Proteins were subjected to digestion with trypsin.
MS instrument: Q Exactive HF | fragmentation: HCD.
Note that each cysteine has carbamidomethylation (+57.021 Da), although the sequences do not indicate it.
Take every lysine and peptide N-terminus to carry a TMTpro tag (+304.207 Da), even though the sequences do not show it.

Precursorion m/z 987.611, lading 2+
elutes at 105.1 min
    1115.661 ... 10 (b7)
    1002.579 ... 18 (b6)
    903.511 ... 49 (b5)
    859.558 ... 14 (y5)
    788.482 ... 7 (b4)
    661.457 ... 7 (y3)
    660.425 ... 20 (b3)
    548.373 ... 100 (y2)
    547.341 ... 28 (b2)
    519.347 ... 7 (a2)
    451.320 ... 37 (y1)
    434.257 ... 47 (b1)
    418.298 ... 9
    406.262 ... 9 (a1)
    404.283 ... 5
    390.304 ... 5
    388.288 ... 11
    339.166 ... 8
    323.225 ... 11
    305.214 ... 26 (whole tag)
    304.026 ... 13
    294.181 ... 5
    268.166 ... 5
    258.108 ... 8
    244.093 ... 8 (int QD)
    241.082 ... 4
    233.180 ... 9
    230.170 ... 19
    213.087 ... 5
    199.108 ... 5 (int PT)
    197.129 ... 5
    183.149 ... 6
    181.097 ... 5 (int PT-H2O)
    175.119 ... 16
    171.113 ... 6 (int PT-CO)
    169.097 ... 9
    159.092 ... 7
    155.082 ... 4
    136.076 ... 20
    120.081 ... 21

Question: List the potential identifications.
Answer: EILQDVLPTLPK [secure]

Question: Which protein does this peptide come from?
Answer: SEC14-like lipid binding 4 (Sec14l4, D3ZUU8), residues 21 to 32.

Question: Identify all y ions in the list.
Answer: y1, y2, y3 and y5.

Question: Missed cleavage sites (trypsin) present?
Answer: The peptide contains none.

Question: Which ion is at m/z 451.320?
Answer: m/z: 451.320 | Ion: y1 | Description: the last residue (K), charge 1+